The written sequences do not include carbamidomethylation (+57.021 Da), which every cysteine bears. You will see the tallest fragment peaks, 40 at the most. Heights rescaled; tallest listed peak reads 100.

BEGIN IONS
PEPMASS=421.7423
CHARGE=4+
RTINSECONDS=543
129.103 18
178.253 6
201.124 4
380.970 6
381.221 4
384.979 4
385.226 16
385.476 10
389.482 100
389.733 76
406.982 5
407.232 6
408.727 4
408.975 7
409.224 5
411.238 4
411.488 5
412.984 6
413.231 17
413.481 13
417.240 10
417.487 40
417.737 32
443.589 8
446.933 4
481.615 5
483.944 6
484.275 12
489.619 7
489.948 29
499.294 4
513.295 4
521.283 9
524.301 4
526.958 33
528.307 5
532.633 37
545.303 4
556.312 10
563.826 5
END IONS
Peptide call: AQRANASRRKLQRE
Confidence: weak
Assignments: 545.303 y4; 443.589 y11^3; 528.307 y8-NH3^2; 563.826 y9-NH3^2; 409.224 b4-H2O; 417.240 precursor-H2O^4; 417.487 precursor-NH3^4; 417.737 precursor-NH3^4 isotope

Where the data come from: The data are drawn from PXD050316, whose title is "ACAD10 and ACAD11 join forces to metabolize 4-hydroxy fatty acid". The specimen is from Homo sapiens. Experimental condition: material: cell lysate affinity pull-down; extract: anti-HA pull-down. For digestion, Glu-C was used. Measured on Orbitrap Fusion Lumos (HCD).